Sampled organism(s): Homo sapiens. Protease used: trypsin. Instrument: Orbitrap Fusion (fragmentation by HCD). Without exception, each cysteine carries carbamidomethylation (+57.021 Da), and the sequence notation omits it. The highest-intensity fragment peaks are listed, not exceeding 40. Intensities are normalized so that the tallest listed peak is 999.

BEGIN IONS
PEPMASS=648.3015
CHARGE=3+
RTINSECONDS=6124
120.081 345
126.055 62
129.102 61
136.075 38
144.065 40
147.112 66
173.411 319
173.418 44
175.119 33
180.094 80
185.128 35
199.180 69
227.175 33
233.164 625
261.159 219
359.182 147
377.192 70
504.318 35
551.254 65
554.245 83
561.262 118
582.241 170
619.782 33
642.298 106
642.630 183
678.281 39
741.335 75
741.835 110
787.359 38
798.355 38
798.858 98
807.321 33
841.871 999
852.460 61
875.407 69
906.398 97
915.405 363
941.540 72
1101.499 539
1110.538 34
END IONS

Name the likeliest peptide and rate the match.
IFSNWGHPEYTCLYR
Assignment confidence: 99%
Other candidates: -

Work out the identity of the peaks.
y13++	841.871
a2	233.164
y8	1101.499
y14++	915.405
immonium F	120.081
b2	261.159
p-NH3+++	642.630
y11++ 13C	741.835
p-H2O+++	642.298
y14-H2O++	906.398
y11++	741.335
y6	875.407
y8++	551.254
immonium Y	136.075
y12++	798.355
y9++	619.782
y1	175.119

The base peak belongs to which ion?
m/z 841.871 corresponds to y13++, i.e. the last 13 residues (SNWGHPEYTCLYR), charge 2+.

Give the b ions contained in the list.
b2.